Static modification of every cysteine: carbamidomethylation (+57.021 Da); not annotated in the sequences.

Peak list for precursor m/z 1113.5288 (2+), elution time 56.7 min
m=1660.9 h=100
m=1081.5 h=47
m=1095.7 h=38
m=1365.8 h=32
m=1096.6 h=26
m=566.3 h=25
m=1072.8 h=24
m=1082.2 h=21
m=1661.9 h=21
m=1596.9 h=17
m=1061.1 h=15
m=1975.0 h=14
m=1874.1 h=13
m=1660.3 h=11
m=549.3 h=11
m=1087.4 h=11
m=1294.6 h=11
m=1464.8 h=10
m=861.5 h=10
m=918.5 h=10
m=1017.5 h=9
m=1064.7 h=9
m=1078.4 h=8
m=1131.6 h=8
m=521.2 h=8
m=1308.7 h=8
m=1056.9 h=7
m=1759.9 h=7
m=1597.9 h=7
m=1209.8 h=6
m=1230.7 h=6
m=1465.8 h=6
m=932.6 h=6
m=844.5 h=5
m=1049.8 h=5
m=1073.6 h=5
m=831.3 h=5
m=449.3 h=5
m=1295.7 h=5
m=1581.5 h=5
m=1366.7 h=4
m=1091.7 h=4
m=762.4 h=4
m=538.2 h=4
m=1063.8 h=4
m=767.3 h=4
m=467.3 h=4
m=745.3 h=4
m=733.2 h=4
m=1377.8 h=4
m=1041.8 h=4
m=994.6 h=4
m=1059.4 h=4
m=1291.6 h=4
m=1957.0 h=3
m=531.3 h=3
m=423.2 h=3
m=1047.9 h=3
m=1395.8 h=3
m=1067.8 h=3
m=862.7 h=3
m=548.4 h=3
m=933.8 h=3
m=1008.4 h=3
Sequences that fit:
* NHTNVPVVAYNVSGEYSM[+15.9949]TK [confident, 99%]
PTMs: oxidation on M18; Calculated monoisotopic mass: 2225.0423 Da; Intensity explained: 62%; Bond coverage: 12 of 19
Peak labels: {"b4-H2O": 449.3, "b4": 467.3, "b5-H2O": 548.4, "b5-NH3": 549.3, "b5": 566.3, "y13++": 733.2, "b7": 762.4, "b8-NH3": 844.5, "b8": 861.5, "y8": 918.5, "b9": 932.6, "y9": 1017.5, "y19++": 1056.9, "b10": 1095.7, "b10 iso1": 1096.6, "y10": 1131.6, "b11": 1209.8, "y11": 1294.6, "y11 iso1": 1295.7, "b12": 1308.7, "y12": 1365.8, "y12 iso1": 1366.7, "b13-H2O": 1377.8, "b13": 1395.8, "y13": 1464.8, "y13 iso1": 1465.8, "y15": 1660.9, "y15 iso1": 1661.9, "y16": 1759.9, "y17": 1874.1, "y18-H2O": 1957.0, "y18": 1975.0}

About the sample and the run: In terms of species, the sample is from Staphylococcus aureus subsp. aureus str. Newman. Sample details: strain: Newman; material: cells; medium: chemically defined medium without methionine; treatment: methionine addition after methionine deprivation; dose: 10 mM methionine; time: 60 min after methionine addition; method: Orbitrap Elite, label-free. The peptides come from proteins digested with trypsin. Note that fragmentation was by CID. Low-resolution MS/MS; allow 0.5 m/z on fragment masses.